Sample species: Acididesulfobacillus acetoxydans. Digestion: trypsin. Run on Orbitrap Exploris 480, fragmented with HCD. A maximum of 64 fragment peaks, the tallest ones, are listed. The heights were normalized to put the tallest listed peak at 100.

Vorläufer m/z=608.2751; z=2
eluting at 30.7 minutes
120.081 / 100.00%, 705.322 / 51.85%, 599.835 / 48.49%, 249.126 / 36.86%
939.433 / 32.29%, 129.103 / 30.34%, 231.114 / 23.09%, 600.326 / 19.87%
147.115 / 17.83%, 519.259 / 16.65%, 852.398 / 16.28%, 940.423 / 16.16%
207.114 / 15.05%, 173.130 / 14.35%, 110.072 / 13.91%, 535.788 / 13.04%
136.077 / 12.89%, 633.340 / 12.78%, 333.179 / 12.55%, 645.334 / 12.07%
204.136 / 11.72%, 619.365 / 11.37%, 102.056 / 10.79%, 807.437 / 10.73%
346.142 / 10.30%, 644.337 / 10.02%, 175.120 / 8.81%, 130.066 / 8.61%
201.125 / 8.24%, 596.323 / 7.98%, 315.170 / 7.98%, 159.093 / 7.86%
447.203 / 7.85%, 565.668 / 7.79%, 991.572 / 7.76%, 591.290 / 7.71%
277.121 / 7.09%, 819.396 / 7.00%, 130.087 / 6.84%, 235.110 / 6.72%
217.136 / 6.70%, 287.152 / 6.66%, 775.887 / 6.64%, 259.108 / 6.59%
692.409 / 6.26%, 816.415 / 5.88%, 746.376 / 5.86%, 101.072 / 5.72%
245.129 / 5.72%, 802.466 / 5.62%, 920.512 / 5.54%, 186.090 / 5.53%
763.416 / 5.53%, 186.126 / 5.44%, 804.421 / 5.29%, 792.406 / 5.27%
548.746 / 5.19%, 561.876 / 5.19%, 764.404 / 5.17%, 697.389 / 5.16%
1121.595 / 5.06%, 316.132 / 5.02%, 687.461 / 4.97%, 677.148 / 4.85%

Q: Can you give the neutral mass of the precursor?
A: 1214.536 Da, from (m/z − 1.00728) × 2.

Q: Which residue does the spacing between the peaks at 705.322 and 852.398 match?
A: Subtraction gives 147.076, which matches the residue mass of phenylalanine (F) (147.068).

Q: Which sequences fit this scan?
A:
- EFSFGEWEGK (prob. 99%)

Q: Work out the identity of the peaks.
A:
  147.115 y1+
  204.136 y2+
  333.179 y3+
  519.259 y4+
  705.322 y6+
  852.398 y7+
  939.433 y8+
  277.121 b2+
  129.103 y1-H2O+
  130.087 y1-NH3+
  186.126 y2-H2O+
  315.170 y3-H2O+
  259.108 b2-H2O+
  346.142 b3-H2O+
  102.056 a1+
  249.126 a2+
  207.114 int. FS-CO
  235.110 int. FS
  316.132 int. EW
  120.081 immonium F
  159.093 immonium W

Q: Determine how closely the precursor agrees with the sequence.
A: Expected m/z 608.2695; deviation +9.2 ppm.